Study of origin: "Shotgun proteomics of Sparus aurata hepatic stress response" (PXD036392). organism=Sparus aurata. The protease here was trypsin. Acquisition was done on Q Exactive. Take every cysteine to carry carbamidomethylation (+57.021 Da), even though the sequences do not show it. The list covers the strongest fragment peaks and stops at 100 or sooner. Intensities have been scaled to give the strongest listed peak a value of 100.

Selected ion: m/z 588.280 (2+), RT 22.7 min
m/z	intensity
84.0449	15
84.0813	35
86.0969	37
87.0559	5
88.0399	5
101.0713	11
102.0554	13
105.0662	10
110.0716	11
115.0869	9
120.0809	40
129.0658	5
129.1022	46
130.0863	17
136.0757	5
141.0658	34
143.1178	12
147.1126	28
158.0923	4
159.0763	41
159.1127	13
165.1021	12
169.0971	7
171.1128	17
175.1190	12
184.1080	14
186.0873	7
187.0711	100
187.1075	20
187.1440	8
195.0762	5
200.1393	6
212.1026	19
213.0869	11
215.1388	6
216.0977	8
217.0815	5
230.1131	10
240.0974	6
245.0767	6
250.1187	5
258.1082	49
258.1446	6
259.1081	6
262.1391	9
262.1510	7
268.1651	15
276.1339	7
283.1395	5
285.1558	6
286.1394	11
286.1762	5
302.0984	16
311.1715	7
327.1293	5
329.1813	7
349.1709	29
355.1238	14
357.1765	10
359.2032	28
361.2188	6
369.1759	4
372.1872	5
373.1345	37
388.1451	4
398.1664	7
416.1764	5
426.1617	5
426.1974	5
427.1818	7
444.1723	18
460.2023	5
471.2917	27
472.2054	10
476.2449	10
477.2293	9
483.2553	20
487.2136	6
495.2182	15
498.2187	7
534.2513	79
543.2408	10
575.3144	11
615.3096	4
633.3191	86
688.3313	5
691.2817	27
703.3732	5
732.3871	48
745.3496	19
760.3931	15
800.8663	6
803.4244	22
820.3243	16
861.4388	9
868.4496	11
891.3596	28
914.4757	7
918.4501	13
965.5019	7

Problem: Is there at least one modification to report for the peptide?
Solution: Negative.

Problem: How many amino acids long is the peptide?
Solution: 12 residues.

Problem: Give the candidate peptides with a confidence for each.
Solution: ADADAVVGQSDK
Probability: 99%

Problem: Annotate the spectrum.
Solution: 84.0449 is Imm-Q-NH3, 84.0813 is Imm-K-NH3, 88.0399 is Imm-D, 101.0713 is Imm-Q, 129.1022 is y1-H2O, 130.0863 is y1-NH3, 143.1178 is AV-CO internal, 147.1126 is y1, 158.0923 is GQ-CO internal, 159.0763 is a2, 171.1128 is AV internal, 186.0873 is GQ internal, 187.0711 is b2, 216.0977 is QS internal, 230.1131 is a3, 240.0974 is b3-H2O, 258.1082 is b3, 262.1391 is y2, 285.1558 is VGQ internal, 286.1394 is DAV internal, 302.0984 is DAD internal, 349.1709 is y3, 355.1238 is b4-H2O, 357.1765 is ADAV internal, 372.1872 is VGQS internal, 373.1345 is b4, 388.1451 is GQSD internal, 416.1764 is a5, 426.1617 is b5-H2O, 444.1723 is b5, 460.2023 is y4-NH3, 477.2293 is y4, 534.2513 is y5, 543.2408 is b6, 615.3096 is y6-H2O, 633.3191 is y6, 732.3871 is y7, 803.4244 is y8, 918.4501 is y9